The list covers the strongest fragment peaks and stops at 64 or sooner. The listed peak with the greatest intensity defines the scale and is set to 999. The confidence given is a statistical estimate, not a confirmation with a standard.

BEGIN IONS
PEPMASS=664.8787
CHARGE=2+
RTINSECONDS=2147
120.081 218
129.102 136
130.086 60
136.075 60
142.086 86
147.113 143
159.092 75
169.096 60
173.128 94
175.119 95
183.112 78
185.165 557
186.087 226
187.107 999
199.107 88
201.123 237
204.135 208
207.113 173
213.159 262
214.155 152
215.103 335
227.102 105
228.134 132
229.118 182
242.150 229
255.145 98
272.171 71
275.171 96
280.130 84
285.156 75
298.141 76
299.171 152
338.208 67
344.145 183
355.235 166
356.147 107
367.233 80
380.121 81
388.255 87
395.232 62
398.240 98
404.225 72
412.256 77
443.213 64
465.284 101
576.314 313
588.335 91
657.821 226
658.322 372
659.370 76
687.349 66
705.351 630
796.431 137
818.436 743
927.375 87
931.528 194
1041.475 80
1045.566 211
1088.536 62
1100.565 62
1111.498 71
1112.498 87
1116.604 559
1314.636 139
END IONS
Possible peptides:
1) LVANLLETAGATR (confidence 0.99)
Modifications: none; Calculated mass: 1327.7460 Da; Mass error: -2.3 ppm; Explained intensity: 37%; Bonds covered: 8 of 12; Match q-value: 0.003; Residues whose order the peaks leave open: L1-V2, T8-A9, G10-T12
Annotation:
y8: 818.436
y7: 705.351
y11: 1116.604
a2: 185.165
y6: 576.314
b2: 213.159
y10: 1045.566
y9: 931.528
internal ANL: 299.171
b4: 398.240
y1: 175.119
internal ANLL: 412.256
internal VAN: 285.156
y4: 404.225
y7-18: 687.349

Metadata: Proteolysis: trypsin. Instrument = Q Exactive HF; fragmentation = HCD.